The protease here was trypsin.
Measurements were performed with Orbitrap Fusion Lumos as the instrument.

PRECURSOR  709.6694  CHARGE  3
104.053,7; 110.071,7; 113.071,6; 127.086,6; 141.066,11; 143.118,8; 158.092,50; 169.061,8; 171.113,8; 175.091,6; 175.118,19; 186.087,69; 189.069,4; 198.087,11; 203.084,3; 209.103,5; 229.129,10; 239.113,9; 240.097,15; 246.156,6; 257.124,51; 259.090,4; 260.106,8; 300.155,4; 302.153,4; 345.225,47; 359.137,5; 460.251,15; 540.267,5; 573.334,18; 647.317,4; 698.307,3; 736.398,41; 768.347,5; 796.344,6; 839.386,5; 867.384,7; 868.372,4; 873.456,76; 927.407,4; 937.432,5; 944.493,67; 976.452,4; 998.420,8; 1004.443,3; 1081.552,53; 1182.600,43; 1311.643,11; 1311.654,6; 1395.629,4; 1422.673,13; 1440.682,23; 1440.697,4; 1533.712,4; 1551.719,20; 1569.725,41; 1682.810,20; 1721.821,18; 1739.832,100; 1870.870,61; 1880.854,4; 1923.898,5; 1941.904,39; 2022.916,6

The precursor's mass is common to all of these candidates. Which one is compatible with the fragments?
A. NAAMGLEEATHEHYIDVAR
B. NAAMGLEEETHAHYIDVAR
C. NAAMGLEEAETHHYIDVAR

The answer is NAAMGLEEETHAHYIDVAR, option B. b and y ions matched to peaks: 16 for A, 19 for B and 16 for C.

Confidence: 99%
Assigned peaks:
* 1739.832 = y_15
* 873.456 = y_7
* 186.087 = b_2
* 944.493 = y_8
* 1870.870 = y_16
* 1081.552 = y_9
* 257.124 = b_3
* 158.092 = a_2
* 345.225 = y_3
* 1182.600 = y_10
* 736.398 = y_6
* 1569.725 = y_13
* 1941.904 = y_17
* 1440.682 = y_12
* 1551.719 = y_13-H2O
* 1682.810 = y_14
* 175.118 = y_1
* 573.334 = y_5
* 1721.821 = y_15-H2O
* 240.097 = b_3-NH3
* 460.251 = y_4
* 1422.673 = y_12-H2O
* 1311.643 = y_11
* 229.129 = a_3
* 239.113 = b_3-H2O
* 171.113 = internal GL
* 169.061 = b_2-NH3
* 143.118 = internal GL-CO
* 260.106 = internal AMG
* 110.071 = immonium H
* 104.053 = immonium M
* 175.091 = internal AM-CO
* 246.156 = y_2
* 209.103 = internal HA
* 1923.898 = y_17-H2O
* 259.090 = internal EE
* 647.317 = y_11-H2O^2
* 189.069 = internal MG
* 300.155 = internal GLE
* 302.153 = internal MGL
* 203.084 = internal AM